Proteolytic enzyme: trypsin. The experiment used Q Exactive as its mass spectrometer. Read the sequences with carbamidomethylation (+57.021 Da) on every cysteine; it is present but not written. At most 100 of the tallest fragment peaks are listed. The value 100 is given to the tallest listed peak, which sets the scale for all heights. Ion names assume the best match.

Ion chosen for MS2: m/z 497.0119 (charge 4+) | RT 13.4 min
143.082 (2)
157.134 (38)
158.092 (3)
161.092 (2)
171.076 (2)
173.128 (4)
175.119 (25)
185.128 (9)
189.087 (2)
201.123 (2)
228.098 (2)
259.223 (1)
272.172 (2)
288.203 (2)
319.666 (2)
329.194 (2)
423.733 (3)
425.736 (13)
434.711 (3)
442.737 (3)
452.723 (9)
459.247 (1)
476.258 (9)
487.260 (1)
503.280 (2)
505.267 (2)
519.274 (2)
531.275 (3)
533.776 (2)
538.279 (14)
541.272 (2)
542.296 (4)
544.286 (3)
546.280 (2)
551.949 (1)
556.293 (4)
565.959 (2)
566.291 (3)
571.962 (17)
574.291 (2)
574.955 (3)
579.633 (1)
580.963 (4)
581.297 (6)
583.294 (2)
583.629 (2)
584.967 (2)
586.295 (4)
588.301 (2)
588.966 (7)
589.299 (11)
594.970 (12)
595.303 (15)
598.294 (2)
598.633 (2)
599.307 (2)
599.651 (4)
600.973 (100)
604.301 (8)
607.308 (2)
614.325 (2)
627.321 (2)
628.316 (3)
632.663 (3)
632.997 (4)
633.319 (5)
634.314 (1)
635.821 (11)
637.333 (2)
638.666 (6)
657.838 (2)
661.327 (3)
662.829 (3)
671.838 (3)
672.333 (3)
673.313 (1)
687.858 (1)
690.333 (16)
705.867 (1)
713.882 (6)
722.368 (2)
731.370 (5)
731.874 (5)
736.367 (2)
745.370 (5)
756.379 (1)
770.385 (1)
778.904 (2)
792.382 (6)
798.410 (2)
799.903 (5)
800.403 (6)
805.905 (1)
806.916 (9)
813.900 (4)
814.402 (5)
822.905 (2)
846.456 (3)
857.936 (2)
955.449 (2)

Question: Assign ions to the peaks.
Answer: 157.134 -> a2; 158.092 -> y1-NH3; 161.092 -> ST-CO internal; 171.076 -> ST-H2O internal; 173.128 -> LS-CO internal; 175.119 -> y1; 185.128 -> b2; 189.087 -> ST internal; 201.123 -> LS internal; 423.733 -> y7(2+); 459.247 -> y3; 476.258 -> y12(3+); 505.267 -> y8(2+); 519.274 -> y13(3+); 533.776 -> y9(2+); 538.279 -> y14(3+); 546.280 -> y4; 571.962 -> y15(3+); 600.973 -> y16(3+); 607.308 -> y10(2+); 635.821 -> y11(2+); 638.666 -> y17(3+); 690.333 -> y6; 713.882 -> y12(2+); 798.410 -> y14-NH3(2+); 806.916 -> y14(2+); 846.456 -> y7

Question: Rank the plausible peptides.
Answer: ALSTGEK[Dimethyl]GFGYK[Dimethyl]GSSFHR (good, 90%)

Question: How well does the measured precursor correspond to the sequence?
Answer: Using the theoretical m/z of 497.0114, one obtains an error of +0.9 ppm.